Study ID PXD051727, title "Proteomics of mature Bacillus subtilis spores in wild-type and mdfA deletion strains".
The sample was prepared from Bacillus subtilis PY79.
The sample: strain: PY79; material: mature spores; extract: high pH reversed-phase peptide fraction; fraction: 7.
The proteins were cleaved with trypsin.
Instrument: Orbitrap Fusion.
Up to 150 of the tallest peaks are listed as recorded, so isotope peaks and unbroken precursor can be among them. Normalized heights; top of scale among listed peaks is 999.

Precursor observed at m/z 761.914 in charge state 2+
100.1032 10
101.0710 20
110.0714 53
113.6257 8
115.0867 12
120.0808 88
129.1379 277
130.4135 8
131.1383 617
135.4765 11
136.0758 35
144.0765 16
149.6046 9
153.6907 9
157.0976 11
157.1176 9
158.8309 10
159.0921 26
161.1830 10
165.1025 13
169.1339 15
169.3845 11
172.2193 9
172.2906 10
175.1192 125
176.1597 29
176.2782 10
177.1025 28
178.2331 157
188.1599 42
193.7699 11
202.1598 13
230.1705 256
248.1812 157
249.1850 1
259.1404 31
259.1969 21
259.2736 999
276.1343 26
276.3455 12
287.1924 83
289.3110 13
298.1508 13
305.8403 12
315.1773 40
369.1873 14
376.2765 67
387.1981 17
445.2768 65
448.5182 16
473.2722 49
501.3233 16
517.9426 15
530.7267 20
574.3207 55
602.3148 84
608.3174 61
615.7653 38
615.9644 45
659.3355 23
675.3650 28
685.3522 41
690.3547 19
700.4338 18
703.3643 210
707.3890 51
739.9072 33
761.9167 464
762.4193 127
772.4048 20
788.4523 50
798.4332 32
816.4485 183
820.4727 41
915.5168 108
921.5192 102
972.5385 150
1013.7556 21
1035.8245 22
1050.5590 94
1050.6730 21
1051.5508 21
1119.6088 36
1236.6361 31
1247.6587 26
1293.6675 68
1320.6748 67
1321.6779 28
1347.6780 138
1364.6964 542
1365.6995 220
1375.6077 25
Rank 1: (tmt)-GWETIVGFQTR
Reliability: 99%
PTMs: a TMT 6/10/11-plex tag on the N-terminus
Chemical formula: C67[13C]4H108N17[15N]O19
Calculated mass: 1521.8143 Da
Intensity explained: 52%
Bonds covered: 10 of 10
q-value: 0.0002
Protein match: Sulfate adenylyltransferase (sat, O34764)
Ions assigned:
mz,ion
131.1383,reporter ion
761.9167,p++
129.1379,reporter ion
230.1705,cleaved tag
703.3643,b(4)
816.4485,b(5)
972.5385,b(7)
762.4193,p++ M+1
175.1192,y(1)
915.5168,b(6)
921.5192,y(8)
1050.5590,y(9)
120.0808,imm. F
602.3148,b(3)
287.1924,b(1)
445.2768,a(2)
608.3174,y(5)
574.3207,a(3)
707.3890,y(6)
788.4523,a(5)
473.2722,b(2)
820.4727,y(7)
685.3522,b(4)-H2O
1119.6088,b(8)
798.4332,b(5)-H2O
1236.6361,y(10)
259.1404,y(2)-NH3
675.3650,a(4)
1247.6587,b(9)
159.0921,imm. W
259.1969,a(1)
101.0710,imm. Q
690.3547,y(6)-NH3
387.1981,y(3)-NH3